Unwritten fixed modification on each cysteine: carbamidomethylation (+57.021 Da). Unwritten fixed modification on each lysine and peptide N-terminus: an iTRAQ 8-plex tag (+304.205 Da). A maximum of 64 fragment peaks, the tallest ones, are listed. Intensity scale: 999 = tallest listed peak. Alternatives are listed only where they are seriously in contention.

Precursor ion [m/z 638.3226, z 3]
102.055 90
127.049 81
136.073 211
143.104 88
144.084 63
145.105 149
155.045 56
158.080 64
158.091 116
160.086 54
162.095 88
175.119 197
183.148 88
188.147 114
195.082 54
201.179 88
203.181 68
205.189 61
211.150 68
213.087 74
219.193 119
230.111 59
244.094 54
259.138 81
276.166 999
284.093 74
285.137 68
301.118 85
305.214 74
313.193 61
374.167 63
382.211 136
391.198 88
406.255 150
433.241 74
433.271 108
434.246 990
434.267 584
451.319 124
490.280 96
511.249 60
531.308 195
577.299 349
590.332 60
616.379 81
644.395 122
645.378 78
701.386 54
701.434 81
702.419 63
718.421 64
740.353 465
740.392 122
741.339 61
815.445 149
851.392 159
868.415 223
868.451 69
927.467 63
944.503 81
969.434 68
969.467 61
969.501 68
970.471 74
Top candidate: EPLGNETQYSVDTR
How sure: 0.99
Modifications: only the fixed ones
Chemical formula: C74[13C]7H129N22[15N]O30
Explained intensity: 49%
Backbone bonds with an ion: 10 of 13
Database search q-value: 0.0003
Organism: Felis catus
Neutral mass: 1911.946 Da
Residues whose order the peaks leave open: E1-P2, G4-N5, S10-V11
Ions assigned: 175.119 is y1, 276.166 is y2, 391.198 is y3, 577.299 is y5, 740.353 is y6, 868.415 is y7, 969.467 is y8, 531.308 is b2, 644.395 is b3, 815.445 is b5, 944.503 is b6, 158.091 is y1-NH3, 259.138 is y2-NH3, 374.167 is y3-NH3, 851.392 is y7-NH3, 927.467 is b6-NH3, 406.255 is a1, 230.111 is int. TQ, 244.094 is int. NE, 382.211 is int. PLGN, 511.249 is int. PLGNE, 102.055 is E immonium, 136.073 is Y immonium, 305.214 is tag ion, 970.471 is y8+i

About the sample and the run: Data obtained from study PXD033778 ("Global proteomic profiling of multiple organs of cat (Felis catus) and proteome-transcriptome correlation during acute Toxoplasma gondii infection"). Organism(s): Felis catus. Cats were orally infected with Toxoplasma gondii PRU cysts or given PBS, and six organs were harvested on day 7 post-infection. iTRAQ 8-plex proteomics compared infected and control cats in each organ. Tissue lysed in urea/thiourea, trypsin digestion, 8-plex iTRAQ labelling, SCX into 20 fractions, nanoLC on C18, TripleTOF 5600 data-dependent acquisition. The sample: time: 7 days post-infection. The sample was digested using trypsin. Instrument for these spectra: TripleTOF 5600.